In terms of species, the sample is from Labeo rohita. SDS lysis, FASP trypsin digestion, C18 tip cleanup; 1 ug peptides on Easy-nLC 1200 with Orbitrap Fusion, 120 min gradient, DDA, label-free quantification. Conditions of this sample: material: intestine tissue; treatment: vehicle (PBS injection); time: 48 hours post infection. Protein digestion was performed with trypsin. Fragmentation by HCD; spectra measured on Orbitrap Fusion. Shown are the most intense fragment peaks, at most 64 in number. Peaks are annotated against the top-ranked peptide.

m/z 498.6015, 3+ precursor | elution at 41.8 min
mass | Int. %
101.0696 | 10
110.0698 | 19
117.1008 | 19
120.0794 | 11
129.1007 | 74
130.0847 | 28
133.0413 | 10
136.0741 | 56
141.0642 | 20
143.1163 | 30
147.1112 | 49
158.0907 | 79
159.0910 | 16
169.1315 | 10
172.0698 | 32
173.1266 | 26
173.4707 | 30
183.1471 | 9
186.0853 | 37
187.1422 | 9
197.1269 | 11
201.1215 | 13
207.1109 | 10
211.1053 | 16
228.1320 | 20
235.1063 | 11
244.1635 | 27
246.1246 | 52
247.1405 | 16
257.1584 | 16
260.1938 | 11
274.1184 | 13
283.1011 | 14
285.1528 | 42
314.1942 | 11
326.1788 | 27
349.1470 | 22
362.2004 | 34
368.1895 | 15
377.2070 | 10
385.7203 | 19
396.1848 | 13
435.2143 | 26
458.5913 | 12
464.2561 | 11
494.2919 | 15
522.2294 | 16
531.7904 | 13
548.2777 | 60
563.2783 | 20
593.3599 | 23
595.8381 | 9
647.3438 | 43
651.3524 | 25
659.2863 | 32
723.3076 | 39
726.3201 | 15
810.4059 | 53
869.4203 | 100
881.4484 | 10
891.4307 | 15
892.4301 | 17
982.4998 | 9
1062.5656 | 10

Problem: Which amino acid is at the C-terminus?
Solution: Lysine, i.e. K.

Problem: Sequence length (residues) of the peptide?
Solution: 13 residues long.

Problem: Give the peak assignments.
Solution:
147.11,y1 +K
362.20,y3 +TN
522.23,y4 +C[+57.0215]
659.29,y5 +H
869.42,y7 +PI
435.21,y7++
982.50,y8 +I
228.13,b2 +VQ
285.15,b3 +G
129.10,y1-H2O
130.08,y1-NH3
211.11,b2-NH3
257.16,a3
101.07,imm Q
110.07,imm H
133.04,imm C(cam)

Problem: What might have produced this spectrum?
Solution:
* VQGNLIPIHC[+57.0215]TNK (firm)

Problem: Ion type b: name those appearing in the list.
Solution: b2 and b3.

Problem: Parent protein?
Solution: Sodium/potassium-transporting ATPase subunit beta (H4Q32_012121, A0ABQ8ML33), residues 204 to 216.